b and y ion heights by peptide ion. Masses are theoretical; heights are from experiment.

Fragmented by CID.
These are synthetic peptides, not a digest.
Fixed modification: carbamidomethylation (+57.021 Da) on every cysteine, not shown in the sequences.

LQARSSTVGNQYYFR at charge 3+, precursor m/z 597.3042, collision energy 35
(175.12,2.9) y1;
(235.15,0.2) b4(2+);
(242.15,12.0) b2;
(243.13,4.3) y3(2+);
(278.66,1.0) b5(2+);
(313.19,2.2) b3;
(322.18,25.7) b6(2+);
(322.19,25.7) y2;
(324.66,1.4) y4(2+);
(372.70,5.6) b7(2+);
(388.69,8.2) y5(2+);
(422.24,18.5) b8(2+);
(445.71,21.7) y6(2+);
(450.75,13.3) b9(2+);
(469.29,4.0) b4;
(474.22,24.5) y7(2+);
(485.25,77.2) y3;
(507.77,33.6) b10(2+);
(523.76,11.5) y8(2+);
(556.32,4.3) b5;
(571.80,56.4) b11(2+);
(574.28,8.3) y9(2+);
(617.80,1.9) y10(2+);
(643.35,4.7) b6;
(648.31,100.0) y4;
(653.33,37.9) b12(2+);
(661.31,2.8) y11(2+);
(734.86,7.8) b13(2+);
(739.36,9.0) y12(2+);
(744.40,25.5) b7;
(774.88,92.8) y13(2+);
(776.37,48.2) y5;
(808.40,12.8) b14(2+);
(838.91,5.4) y14(2+);
(843.47,46.7) b8;
(890.42,21.1) y6;
(900.49,19.0) b9;
(947.44,47.2) y7;
(1014.53,6.3) b10;
(1046.51,2.7) y8;
(1142.59,1.1) b11;
(1147.55,0.7) y9;
(1468.72,0.1) b13

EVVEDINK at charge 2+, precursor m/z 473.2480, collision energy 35
(147.11,5.1) y1;
(229.12,22.5) b2;
(245.14,1.1) y4(2+);
(261.16,21.3) y2;
(309.66,0.8) y5(2+);
(328.19,2.0) b3;
(359.19,88.4) y6(2+);
(374.24,13.4) y3;
(408.73,0.3) y7(2+);
(457.23,1.3) b4;
(489.27,82.9) y4;
(572.26,1.3) b5;
(618.31,100.0) y5;
(685.34,0.6) b6;
(717.38,35.7) y6;
(799.38,0.6) b7;
(816.45,0.3) y7

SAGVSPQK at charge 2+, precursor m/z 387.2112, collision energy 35
(147.11,2.5) y1;
(159.08,28.9) b2;
(216.10,5.1) b3;
(230.13,0.2) y4(2+);
(275.17,0.6) y2;
(279.67,0.1) y5(2+);
(308.18,1.6) y6(2+);
(315.17,23.4) b4;
(343.70,3.4) y7(2+);
(372.22,4.3) y3;
(402.20,1.7) b5;
(459.26,43.9) y4;
(499.25,0.4) b6;
(558.32,4.8) y5;
(615.35,100.0) y6;
(627.31,5.5) b7;
(686.38,1.2) y7

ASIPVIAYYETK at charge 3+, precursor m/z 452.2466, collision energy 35
(147.11,1.3) y1;
(159.08,13.5) b2;
(189.11,1.1) y3(2+);
(248.16,2.4) y2;
(270.64,3.6) y4(2+);
(272.16,9.2) b3;
(352.17,50.5) y5(2+);
(369.21,11.4) b4;
(377.20,24.5) y3;
(387.69,85.5) y6(2+);
(444.23,100.0) y7(2+);
(468.28,73.8) b5;
(493.76,6.4) y8(2+);
(540.27,53.9) y4;
(542.29,51.5) y9(2+);
(581.37,74.6) b6;
(598.83,23.6) y10(2+);
(642.35,9.0) y11(2+);
(652.40,43.8) b7;
(703.33,64.7) y5;
(774.37,58.2) y6;
(815.47,9.5) b8;
(887.45,2.4) y7